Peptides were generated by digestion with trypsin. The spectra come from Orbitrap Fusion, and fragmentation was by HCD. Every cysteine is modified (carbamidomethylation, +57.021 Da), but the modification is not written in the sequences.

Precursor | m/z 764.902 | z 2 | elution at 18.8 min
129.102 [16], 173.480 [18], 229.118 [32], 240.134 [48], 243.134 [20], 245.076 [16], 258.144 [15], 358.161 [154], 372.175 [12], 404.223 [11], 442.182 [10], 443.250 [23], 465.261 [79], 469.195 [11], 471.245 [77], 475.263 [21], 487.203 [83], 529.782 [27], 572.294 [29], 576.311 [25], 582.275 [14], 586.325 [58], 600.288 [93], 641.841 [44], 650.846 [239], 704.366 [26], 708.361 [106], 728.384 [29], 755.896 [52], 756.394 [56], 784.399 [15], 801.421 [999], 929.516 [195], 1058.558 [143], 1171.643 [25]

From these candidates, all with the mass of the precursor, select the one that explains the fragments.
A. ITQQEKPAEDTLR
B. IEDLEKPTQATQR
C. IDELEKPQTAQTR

C
b and y ions matched: 9 for A, 16 for B and 18 for C.

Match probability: 99%
Fragment ions: {"404.223": "y3", "475.263": "y4", "576.311": "y5", "704.366": "y6", "801.421": "y7", "929.516": "y8", "465.261": "y8^2+", "1058.558": "y9", "529.782": "y9^2+", "1171.643": "y10", "586.325": "y10^2+", "650.846": "y11^2+", "708.361": "y12^2+", "229.118": "b2", "358.161": "b3", "471.245": "b4", "600.288": "b5", "728.384": "b6", "784.399": "y7-NH3", "641.841": "y11-H2O^2+", "582.275": "b5-H2O", "443.250": "a4", "572.294": "a5", "755.896": "prec-H2O^2+", "756.394": "prec-NH3^2+", "240.134": "int. EK-H2O", "243.134": "int. EL", "245.076": "int. DE", "258.144": "int. EK", "372.175": "int. ELE", "487.203": "int. DELE"}